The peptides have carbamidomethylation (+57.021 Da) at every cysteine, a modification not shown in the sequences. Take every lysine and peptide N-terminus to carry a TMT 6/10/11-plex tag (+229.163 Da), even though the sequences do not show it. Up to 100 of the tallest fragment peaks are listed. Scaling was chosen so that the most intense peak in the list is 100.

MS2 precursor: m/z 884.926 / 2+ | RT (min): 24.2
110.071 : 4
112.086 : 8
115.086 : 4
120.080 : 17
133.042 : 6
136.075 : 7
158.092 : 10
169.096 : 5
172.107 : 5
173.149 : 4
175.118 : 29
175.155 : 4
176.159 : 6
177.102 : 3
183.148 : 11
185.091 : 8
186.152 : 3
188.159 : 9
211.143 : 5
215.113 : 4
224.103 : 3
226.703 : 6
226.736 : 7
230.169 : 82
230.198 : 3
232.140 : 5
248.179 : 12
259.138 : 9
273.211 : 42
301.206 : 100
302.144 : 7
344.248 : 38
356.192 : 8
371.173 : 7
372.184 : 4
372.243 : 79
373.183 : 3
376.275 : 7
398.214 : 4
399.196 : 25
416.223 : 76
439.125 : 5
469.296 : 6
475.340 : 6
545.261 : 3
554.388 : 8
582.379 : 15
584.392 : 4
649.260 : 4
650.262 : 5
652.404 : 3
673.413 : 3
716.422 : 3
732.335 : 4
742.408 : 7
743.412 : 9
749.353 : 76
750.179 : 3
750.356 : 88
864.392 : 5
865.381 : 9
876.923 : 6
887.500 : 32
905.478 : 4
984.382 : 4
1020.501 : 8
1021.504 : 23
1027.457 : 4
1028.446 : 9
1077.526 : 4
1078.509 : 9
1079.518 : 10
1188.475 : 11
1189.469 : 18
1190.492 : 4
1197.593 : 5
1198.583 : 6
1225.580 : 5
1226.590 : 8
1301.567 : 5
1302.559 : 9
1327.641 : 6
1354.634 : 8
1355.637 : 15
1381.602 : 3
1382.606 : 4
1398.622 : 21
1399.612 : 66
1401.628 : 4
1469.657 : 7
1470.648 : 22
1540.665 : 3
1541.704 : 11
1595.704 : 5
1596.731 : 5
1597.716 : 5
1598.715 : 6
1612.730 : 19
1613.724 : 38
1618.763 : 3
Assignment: AAPICYDGFEPSGR (confidence 99%)
Share of listed intensity explained: 53%
Species: Arabidopsis thaliana
Order not shown by the fragments: P11-S12
Fragment matches:
175.118	y(1)
232.140	y(2)
416.223	y(4)
545.261	y(5)
749.353	y(7)
864.392	y(8)
1027.457	y(9)
301.206	b(1)
372.243	b(2)
469.296	b(3)
582.379	b(4)
742.408	b(5)
905.478	b(6)
1020.501	b(7)
1077.526	b(8)
158.092	y(1)-NH3
215.113	y(2)-NH3
302.144	y(3)-NH3
398.214	y(4)-H2O
399.196	y(4)-NH3
732.335	y(7)-NH3
273.211	a(1)
344.248	a(2)
554.388	a(4)
169.096	int AP
183.148	int PI-CO
185.091	int PS
211.143	int PI
371.173	int PIC
439.125	int CYD
649.260	int PICYD
112.086	immonium R-NH3
120.080	immonium F
133.042	immonium C(cam)
136.075	immonium Y
230.169	tag ion

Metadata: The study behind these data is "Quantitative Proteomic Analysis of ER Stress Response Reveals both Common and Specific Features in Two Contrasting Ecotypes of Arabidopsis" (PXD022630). The sample material stems from Arabidopsis thaliana. The sample: material: whole seedlings. Digested with trypsin. The instrument in this experiment was Q Exactive; ions were fragmented by HCD.